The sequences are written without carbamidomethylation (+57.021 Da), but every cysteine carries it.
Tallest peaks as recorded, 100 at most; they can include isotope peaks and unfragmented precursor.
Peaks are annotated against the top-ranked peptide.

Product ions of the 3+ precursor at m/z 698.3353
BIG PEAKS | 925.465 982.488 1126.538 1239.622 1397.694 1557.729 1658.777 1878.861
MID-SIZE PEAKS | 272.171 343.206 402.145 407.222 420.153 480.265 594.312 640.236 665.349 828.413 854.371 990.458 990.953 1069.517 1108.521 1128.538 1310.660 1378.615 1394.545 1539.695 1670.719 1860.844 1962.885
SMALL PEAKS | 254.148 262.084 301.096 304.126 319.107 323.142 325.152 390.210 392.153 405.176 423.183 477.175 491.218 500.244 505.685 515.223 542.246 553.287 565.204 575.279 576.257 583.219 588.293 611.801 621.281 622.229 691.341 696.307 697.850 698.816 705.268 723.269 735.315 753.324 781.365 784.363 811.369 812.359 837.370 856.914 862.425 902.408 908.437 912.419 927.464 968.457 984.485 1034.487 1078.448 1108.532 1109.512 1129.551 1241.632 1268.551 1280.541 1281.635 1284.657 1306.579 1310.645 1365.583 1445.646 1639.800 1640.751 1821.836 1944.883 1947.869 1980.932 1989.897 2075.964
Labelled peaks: 254.148 b3-H2O; 262.084 int(TC); 272.171 y2; 301.096 int(CSA-H2O); 319.107 int(CSA); 343.206 y3; 405.176 int(SGPY); 420.153 int(TCSA); 480.265 y4; 594.312 y5; 611.801 y12-NH3++; 665.349 y6; 696.307 b6; 828.413 y7; 854.371 b8; 902.408 b18-H2O++; 908.437 y8-NH3; 925.465 y8; 982.488 y9; 990.458 y19++; 990.953 y19++ 13C; 1069.517 y10; 1108.532 y11-H2O; 1126.538 y11; 1239.622 y12; 1310.660 y13; 1397.694 y14; 1539.695 y15-H2O; 1557.729 y15; 1640.751 y16-H2O; 1658.777 y16; 1821.836 b18; 1860.844 y18-H2O; 1878.861 y18; 1962.885 y19-NH3
Interpretation: LTGYTCSAIGSGPYANHAPR
How sure: 99%
Lower-ranked matches: none in contention
Error: +2.1 ppm | Matched intensity: 69% | Cleavages seen: 17 of 19 | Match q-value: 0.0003 | Source protein: Tektin-5 (Tekt5, G5E8A8) | Residues: 482-501 | Organism: Mus musculus | Observed mass: 2091.984 Da | Residues whose order the peaks leave open: G3-Y4, P19-R20

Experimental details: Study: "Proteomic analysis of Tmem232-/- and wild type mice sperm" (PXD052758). Species of origin: Mus musculus. Sample conditions: material: sperm from caudal epididymis; time: 8 weeks old; multiplexed genotypes: Tmem232 knockout and wild type. Proteins were subjected to digestion with trypsin. The mass spectrometer was timsTOF Pro. Processing: isotope clusters collapsed and converted to charge 1; other peaks left as measured.